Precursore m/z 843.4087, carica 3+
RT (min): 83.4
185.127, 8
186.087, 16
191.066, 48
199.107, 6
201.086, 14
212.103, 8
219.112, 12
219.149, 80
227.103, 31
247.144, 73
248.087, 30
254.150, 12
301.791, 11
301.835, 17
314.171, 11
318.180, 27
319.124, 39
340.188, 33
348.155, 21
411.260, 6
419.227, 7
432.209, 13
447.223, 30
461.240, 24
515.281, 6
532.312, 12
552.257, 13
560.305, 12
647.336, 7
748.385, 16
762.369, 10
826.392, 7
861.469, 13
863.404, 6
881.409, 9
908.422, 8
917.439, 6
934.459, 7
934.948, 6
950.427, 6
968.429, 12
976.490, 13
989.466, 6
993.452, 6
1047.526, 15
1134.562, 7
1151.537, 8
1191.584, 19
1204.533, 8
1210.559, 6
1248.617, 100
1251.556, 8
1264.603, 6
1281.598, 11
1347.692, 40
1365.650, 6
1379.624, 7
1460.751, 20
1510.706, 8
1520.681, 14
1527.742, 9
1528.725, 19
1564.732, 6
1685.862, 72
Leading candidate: VFAELSDLSQVHGGSPWGAGTLAGGD 90%
Elemental formula: C111H166N30O38
Mass error: +2.5 ppm
Species: Sordaria macrospora
Neutral mass: 2527.204 Da
Residues whose order the peaks leave open: V1-F2, L8-S15, P16-G18, A19-T21, G25-D26
Fragment ions: 191.066 -> y2, 248.087 -> y3, 319.124 -> y4, 432.209 -> y5, 247.144 -> b2, 318.180 -> b3, 447.223 -> b4, 560.305 -> b5, 647.336 -> b6, 762.369 -> b7, 1527.742 -> b15, 934.459 -> b18^2, 1510.706 -> b15-NH3, 989.466 -> b20-H2O^2, 219.149 -> a2, 419.227 -> a4, 532.312 -> a5, 1264.603 -> p^2, 186.087 -> GAG internal, 314.171 -> AEL internal, 348.155 -> FAE internal, 461.240 -> FAEL internal

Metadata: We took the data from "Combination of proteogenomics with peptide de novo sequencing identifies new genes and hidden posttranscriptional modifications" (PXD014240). The biological source of the sample is Sordaria macrospora. Sample details: strain: R19027 (wild type); genotype: wild type; genome: PRJNA391581; material: mycelium; time: 7 days; medium: BMM liquid medium; method: trypsin digestion, pH 8. Proteins were proteolysed with trypsin.